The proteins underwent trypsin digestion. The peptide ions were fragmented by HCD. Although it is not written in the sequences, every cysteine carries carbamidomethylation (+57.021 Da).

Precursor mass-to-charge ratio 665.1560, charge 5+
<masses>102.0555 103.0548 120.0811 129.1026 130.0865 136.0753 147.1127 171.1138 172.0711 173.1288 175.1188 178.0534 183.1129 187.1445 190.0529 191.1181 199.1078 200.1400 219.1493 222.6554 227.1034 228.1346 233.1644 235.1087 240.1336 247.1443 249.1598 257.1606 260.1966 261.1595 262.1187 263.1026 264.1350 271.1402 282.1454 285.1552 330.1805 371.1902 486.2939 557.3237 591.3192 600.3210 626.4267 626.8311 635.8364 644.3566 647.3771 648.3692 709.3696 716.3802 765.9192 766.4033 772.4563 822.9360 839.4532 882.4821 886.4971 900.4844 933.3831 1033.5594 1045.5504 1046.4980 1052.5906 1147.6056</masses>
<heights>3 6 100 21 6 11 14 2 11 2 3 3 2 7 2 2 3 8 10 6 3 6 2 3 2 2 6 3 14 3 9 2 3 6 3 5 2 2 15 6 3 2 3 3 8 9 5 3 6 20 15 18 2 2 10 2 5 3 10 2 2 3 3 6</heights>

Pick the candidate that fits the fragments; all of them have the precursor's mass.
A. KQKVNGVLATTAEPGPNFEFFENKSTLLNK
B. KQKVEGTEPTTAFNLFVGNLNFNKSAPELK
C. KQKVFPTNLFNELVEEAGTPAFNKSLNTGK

Chosen: B (KQKVEGTEPTTAFNLFVGNLNFNKSAPELK). Matched fragment ions of the b and y series: 3 for A, 19 for B and 2 for C.

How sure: high, 99%
Peak annotations:
- y1, 147.1127
- y2, 260.1966
- y4, 486.2939
- y5, 557.3237
- y6, 644.3566
- y7, 772.4563
- y8, 886.4971
- y9, 1033.5594
- y10, 1147.6056
- y13 2+, 716.3802
- y14 2+, 765.9192
- y15 2+, 839.4532
- b2, 257.1606
- b8, 900.4844
- b11 2+, 600.3210
- b12 2+, 635.8364
- b13 2+, 709.3696
- b14 2+, 766.4033
- b15 2+, 822.9360
- y1-H2O, 129.1026
- y1-NH3, 130.0865
- b2-NH3, 240.1336
- b2-H2O 2+, 120.0811
- b8-H2O, 882.4821
- b11-H2O 2+, 591.3192
- b12-H2O 2+, 626.8311
- int(PT-CO), 171.1138
- int(GN), 172.0711
- int(PT), 199.1078
- int(NL-CO), 200.1400
- int(FV-CO), 219.1493
- int(EP), 227.1034
- int(NL), 228.1346
- int(LF-CO), 233.1644
- int(FV), 247.1443
- int(LF), 261.1595
- int(FN), 262.1187
- int(VGN), 271.1402
- int(GNL), 285.1552
- int(PTTA), 371.1902
- immonium E, 102.0555